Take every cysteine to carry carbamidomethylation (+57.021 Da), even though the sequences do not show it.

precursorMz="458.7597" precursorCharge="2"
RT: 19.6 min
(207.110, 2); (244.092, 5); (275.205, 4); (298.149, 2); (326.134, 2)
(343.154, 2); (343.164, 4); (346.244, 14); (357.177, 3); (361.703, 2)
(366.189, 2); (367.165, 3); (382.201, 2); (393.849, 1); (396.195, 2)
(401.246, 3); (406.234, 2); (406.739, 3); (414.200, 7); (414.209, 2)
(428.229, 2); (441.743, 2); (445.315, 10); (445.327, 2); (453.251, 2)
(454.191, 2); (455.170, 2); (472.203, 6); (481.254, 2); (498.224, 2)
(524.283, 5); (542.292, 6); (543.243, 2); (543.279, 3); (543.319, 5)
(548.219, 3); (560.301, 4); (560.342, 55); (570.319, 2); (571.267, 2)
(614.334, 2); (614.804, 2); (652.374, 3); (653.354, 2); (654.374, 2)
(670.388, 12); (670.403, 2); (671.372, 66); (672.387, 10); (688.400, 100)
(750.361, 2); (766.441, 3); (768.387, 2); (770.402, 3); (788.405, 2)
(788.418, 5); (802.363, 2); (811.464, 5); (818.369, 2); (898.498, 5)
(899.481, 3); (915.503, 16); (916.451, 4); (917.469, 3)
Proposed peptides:
1. DLQDVAKK 99%
Elemental formula: C39H69N11O14 | Theoretical neutral mass: 915.5025 Da | Explained intensity: 69%
Explained peaks: int. QD (244.092), y2 (275.205), y3 (346.244), b3 (357.177), y7²⁺ (401.246), int. QDVA (414.200), y4 (445.315), b4-H2O (454.191), b4-NH3 (455.170), b4 (472.203), a5 (543.279), y5-NH3 (543.319), y5 (560.342), b5 (571.267), y6-H2O (670.388), y6-NH3 (671.372), y6 (688.400), b7 (770.402)

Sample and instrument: Sample from Chryseobacterium nematophagum. Sample conditions: material: culture supernatant (secreted proteins); time: overnight culture; extract: TCA precipitation. Proteins were proteolysed with trypsin. The peptides were measured on timsTOF HT.